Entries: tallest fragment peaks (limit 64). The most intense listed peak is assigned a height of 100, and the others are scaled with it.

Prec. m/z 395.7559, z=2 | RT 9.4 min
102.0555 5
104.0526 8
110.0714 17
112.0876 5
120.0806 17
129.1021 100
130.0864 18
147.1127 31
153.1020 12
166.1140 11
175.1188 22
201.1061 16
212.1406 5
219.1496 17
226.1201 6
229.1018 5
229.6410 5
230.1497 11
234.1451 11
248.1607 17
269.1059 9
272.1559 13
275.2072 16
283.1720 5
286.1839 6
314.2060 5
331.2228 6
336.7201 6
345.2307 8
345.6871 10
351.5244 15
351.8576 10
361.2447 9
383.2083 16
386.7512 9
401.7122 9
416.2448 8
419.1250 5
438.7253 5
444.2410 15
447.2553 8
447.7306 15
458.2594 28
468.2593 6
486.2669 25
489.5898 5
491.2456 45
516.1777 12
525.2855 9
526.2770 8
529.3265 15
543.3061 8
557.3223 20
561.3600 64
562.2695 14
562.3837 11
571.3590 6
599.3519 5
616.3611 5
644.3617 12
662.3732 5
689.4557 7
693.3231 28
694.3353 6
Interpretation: TKSLLTK
Match confidence: 0.99
Other possibilities: -
Elemental formula: C35H67N9O11
Monoisotopic mass: 789.4960 Da
Precursor mass error: +1.6 ppm
Cleavages seen: 5 of 6
Measured neutral mass: 789.497 Da
Residues whose order the peaks leave open: S3-L4
Ions assigned: 147.1127 y1 | 248.1607 y2 | 361.2447 y3 | 561.3600 y5 | 689.4557 y6 | 345.2307 y6^2 | 230.1497 b2 | 129.1021 y1-18 | 130.0864 y1-17 | 336.7201 y6-17^2 | 212.1406 b2-18 | 386.7512 precursor-18^2 | 314.2060 SLL internal

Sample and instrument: The sample was taken from Akkermansia muciniphila ATCC BAA-835. Conditions of this sample: strain: MucT (ATCC BAA-835); material: cells; medium: basal medium; treatment: vehicle control; time: 21 h. Protease used: trypsin. Recorded with HCD fragmentation (instrument: Orbitrap Exploris 480).